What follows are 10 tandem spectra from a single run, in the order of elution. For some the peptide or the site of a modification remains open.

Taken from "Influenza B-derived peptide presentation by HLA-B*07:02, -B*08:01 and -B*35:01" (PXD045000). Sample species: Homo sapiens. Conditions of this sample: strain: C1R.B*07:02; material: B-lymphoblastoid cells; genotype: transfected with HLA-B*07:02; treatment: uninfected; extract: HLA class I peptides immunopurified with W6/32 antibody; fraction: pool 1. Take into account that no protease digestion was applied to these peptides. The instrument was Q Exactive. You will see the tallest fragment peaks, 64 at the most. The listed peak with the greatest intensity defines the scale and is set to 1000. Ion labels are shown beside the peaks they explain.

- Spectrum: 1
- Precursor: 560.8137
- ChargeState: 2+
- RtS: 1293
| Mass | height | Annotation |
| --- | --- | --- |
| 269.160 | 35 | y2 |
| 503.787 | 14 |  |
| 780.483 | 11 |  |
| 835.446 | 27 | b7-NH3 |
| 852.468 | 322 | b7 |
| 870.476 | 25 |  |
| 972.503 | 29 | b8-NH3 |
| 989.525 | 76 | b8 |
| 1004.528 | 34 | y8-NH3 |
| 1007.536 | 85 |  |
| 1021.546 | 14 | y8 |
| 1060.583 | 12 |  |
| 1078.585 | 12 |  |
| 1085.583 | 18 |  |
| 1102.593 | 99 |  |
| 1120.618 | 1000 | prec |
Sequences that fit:
#1 VPRERVDHL | probable

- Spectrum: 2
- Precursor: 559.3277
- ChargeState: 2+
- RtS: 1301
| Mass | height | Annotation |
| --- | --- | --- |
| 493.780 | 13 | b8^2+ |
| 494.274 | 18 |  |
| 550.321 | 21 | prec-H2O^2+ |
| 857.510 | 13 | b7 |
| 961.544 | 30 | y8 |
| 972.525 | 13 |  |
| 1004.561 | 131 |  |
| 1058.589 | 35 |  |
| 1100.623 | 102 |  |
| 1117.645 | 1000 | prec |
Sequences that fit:
#1 RPGYRVKEI | probable

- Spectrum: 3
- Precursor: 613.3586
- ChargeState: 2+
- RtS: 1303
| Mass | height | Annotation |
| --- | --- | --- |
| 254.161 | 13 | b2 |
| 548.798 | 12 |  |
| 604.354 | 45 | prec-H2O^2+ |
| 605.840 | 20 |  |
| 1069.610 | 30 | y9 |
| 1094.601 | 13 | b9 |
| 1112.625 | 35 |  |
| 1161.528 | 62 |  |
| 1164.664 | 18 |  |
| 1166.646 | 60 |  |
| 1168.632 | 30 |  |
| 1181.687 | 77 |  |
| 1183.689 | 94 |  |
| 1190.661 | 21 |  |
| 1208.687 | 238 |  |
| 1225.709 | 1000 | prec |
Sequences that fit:
#1 RPTLRERNAL | favoured
#2 RELRTPRNAL | outside chance

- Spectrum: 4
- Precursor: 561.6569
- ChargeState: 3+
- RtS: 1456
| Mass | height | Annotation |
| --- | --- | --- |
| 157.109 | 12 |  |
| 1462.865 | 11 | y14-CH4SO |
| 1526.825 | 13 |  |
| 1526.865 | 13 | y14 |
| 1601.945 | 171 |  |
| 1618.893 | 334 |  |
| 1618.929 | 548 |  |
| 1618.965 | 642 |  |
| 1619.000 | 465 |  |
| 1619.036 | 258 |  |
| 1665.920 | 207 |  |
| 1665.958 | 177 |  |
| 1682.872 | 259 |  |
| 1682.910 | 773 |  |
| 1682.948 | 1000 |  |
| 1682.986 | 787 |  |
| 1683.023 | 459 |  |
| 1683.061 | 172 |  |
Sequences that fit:
#1 RPRPGTGLGRVM(+15.99)RTL | uncertain

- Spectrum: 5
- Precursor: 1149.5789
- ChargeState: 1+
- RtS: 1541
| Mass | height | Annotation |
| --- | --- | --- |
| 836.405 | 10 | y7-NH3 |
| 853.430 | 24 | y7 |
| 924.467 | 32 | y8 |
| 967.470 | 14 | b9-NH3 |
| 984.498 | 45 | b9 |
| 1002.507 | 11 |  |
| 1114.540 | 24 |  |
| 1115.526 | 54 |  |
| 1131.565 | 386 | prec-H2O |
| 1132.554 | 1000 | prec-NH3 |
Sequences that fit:
#1 QPAPPREAHF | probable

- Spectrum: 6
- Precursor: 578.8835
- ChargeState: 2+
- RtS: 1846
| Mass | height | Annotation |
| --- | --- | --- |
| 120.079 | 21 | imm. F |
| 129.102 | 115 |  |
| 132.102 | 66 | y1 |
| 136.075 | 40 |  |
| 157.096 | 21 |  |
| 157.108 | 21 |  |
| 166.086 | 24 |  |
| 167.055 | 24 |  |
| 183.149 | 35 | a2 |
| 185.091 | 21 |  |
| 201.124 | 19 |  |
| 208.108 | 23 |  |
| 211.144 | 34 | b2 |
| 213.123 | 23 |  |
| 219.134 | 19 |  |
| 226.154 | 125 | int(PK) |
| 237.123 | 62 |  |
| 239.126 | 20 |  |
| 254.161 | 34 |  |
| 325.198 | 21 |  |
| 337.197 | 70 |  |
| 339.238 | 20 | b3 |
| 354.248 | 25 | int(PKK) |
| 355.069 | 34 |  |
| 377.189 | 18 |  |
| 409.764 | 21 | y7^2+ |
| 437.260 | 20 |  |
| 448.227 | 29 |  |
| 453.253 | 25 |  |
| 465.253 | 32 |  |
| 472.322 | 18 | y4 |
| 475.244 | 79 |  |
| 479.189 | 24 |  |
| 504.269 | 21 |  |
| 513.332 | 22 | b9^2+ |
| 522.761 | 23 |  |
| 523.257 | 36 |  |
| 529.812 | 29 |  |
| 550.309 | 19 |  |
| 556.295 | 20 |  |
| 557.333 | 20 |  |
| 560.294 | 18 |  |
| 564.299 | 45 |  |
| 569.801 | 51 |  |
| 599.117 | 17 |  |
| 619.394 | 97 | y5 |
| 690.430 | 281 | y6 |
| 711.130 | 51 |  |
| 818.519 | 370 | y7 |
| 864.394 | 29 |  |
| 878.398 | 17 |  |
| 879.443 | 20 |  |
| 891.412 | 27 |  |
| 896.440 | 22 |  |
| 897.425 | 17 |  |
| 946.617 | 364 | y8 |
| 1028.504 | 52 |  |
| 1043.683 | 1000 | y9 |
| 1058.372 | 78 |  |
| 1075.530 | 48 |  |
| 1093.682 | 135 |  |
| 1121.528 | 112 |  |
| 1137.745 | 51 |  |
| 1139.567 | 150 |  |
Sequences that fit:
#1 IPKKAFLRAL | secure

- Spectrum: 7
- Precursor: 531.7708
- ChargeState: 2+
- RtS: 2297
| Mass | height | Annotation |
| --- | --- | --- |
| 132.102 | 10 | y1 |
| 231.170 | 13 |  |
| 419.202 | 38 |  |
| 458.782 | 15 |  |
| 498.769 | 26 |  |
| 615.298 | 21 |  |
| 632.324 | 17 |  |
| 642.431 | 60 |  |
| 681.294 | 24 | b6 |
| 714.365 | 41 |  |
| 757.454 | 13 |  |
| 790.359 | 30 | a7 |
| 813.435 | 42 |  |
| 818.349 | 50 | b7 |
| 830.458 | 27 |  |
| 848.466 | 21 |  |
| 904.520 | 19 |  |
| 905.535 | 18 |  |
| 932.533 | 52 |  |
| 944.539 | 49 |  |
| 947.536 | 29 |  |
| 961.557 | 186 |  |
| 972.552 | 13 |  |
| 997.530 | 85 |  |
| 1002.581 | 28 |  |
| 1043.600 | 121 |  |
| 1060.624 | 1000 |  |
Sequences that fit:
#1 HFDSPPHLL | probable

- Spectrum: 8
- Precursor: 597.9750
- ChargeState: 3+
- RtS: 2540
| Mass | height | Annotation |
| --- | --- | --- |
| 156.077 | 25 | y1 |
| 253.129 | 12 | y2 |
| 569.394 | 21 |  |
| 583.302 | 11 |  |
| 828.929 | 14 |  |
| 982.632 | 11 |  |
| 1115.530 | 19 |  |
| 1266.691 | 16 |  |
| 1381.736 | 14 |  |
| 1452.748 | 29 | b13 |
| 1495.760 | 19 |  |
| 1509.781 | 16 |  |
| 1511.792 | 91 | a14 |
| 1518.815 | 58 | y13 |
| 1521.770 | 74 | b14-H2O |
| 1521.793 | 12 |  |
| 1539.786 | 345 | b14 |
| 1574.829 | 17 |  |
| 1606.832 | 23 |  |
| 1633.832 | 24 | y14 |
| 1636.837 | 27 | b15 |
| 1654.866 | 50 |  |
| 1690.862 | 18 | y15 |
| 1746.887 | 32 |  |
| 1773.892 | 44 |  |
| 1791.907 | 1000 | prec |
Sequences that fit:
#1 TGDALRYITARSFSPH | probable

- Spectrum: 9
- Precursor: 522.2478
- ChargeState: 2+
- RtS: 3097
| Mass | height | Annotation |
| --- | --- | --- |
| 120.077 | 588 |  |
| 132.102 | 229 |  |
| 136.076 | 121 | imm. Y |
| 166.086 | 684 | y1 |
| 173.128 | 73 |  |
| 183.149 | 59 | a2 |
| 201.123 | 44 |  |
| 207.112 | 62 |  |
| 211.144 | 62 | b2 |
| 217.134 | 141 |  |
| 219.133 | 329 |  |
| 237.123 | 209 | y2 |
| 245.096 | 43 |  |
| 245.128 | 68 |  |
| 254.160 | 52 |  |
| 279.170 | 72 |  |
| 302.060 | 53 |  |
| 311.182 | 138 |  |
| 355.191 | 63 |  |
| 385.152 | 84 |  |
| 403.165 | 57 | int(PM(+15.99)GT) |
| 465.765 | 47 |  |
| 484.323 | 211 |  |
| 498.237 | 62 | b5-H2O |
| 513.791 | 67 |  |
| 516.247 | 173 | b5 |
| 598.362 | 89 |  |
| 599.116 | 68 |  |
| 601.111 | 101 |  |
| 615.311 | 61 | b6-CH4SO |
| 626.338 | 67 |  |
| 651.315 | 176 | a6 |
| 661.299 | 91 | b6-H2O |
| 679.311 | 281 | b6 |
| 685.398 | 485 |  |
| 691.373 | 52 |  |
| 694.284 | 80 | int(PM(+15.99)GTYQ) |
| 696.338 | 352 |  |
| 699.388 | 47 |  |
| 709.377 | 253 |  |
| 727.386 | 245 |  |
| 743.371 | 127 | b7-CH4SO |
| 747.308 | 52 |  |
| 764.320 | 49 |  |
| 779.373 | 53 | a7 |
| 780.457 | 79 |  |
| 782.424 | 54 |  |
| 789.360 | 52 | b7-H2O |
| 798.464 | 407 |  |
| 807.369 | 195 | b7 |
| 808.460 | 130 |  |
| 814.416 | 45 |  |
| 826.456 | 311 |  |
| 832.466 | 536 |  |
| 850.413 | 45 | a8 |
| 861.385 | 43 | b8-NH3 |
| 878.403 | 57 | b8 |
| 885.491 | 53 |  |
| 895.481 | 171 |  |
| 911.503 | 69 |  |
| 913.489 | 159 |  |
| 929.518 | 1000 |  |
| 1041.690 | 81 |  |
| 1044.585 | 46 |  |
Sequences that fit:
#1 LPM(+15.99)GTYQAF | secure

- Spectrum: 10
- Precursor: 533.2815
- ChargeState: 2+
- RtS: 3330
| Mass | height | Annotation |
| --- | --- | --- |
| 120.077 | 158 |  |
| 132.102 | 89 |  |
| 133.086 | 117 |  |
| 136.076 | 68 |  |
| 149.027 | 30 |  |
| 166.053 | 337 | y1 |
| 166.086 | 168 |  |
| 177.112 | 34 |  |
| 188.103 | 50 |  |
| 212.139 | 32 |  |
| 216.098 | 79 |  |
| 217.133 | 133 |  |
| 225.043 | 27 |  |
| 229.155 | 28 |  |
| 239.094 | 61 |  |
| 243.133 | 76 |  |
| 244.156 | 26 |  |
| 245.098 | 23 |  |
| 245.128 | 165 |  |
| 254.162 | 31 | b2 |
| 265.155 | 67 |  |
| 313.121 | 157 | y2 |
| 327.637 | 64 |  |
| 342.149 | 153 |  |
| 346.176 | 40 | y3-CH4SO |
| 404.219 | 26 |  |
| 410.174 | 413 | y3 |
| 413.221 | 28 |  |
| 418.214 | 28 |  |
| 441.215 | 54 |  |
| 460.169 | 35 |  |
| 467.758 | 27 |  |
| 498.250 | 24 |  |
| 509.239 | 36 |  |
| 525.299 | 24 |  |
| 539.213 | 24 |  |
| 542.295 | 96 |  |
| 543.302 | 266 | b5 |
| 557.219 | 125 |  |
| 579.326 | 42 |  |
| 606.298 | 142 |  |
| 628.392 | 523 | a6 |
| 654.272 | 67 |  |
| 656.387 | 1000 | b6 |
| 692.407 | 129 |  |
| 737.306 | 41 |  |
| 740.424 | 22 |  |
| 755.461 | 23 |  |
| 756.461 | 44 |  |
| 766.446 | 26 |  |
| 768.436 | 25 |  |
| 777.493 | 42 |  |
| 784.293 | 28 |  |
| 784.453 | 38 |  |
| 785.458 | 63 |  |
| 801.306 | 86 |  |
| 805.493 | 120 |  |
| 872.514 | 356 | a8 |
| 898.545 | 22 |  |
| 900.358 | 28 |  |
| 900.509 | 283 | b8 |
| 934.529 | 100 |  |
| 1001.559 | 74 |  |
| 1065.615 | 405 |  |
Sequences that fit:
#1 RPAAFLPFM(+15.99) | secure